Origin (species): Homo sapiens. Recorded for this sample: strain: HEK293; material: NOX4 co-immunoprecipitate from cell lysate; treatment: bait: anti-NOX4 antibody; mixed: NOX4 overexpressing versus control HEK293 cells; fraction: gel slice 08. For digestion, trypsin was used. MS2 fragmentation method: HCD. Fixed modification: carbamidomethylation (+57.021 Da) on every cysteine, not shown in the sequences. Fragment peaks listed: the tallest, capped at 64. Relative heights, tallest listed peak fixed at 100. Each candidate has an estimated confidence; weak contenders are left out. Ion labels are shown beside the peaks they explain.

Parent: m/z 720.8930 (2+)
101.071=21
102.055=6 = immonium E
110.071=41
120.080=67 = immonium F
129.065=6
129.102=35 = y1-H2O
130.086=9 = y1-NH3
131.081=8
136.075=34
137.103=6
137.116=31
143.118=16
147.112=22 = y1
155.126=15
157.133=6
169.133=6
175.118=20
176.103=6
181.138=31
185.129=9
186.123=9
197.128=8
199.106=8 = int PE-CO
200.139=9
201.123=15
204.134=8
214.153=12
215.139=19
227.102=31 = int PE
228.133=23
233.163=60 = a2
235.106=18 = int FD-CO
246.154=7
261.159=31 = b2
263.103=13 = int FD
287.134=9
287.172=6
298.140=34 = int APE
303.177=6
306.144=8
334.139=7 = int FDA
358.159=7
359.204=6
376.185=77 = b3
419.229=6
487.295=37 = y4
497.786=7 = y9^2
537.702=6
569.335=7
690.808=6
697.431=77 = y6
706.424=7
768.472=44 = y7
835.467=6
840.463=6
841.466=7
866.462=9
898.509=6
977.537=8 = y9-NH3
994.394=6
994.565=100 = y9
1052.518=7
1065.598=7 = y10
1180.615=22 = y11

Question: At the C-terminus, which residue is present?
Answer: Residue: lysine (K).

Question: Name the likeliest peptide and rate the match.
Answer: LFDAPEAPLPSRK
Match probability: 99%

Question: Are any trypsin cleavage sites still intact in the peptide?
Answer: Count: 1. Location: after R12.

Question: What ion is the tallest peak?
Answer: The peak at m/z 994.565 is assigned to y9, which represents the last 9 residues (PEAPLPSRK), charge 1+.